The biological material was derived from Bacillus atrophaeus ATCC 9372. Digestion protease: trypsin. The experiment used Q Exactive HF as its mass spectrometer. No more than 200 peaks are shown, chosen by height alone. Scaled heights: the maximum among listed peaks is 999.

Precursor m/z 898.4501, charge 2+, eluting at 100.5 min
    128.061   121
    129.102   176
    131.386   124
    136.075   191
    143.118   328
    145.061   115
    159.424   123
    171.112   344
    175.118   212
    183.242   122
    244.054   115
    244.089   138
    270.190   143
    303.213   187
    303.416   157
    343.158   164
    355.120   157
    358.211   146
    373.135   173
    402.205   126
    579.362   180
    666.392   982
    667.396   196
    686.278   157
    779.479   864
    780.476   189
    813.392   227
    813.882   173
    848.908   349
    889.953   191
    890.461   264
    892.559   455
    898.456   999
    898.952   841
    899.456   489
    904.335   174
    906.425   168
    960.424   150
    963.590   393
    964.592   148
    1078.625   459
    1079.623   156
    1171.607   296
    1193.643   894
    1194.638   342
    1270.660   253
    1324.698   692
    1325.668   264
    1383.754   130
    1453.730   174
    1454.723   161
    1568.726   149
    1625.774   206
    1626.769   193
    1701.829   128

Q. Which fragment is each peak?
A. 303.213 is y2 +RK, 579.362 is y4 +YI, 666.392 is y5 +S, 779.479 is y6 +I, 892.559 is y7 +I, 963.590 is y8 +A, 1078.625 is y9 +D, 1193.643 is y10 +D, 1324.698 is y11 +M, 1453.730 is y12 +E, 1568.726 is y13 +D, 1625.774 is y14 +G, 813.392 is y14^2, 848.908 is y15^2 +A, 171.112 is b2 +VA, 343.158 is b4 +GD, 904.335 is b9, 129.102 is y1-18, 143.118 is a2, 270.190 is int IR, 373.135 is int AGDE, 136.075 is imm(Y), 667.396 is y5 M+1, 780.476 is y6 M+1, 964.592 is y8 M+1, 1079.623 is y9 M+1, 1194.638 is y10 M+1, 1454.723 is y12 M+1, 1626.769 is y14 M+1

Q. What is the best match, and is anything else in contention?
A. VAGDEMDDAIISYIRK (0.99)

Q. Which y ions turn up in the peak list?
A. y2, y4, y5, y6, y7, y8, y9, y10, y11, y12, y13, y14 and y15.

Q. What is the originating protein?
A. Cell shape-determining protein MreB (mreB, A0ABN3ZG78), residues 182 to 197.

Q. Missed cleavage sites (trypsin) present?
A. 1 missed: after R15.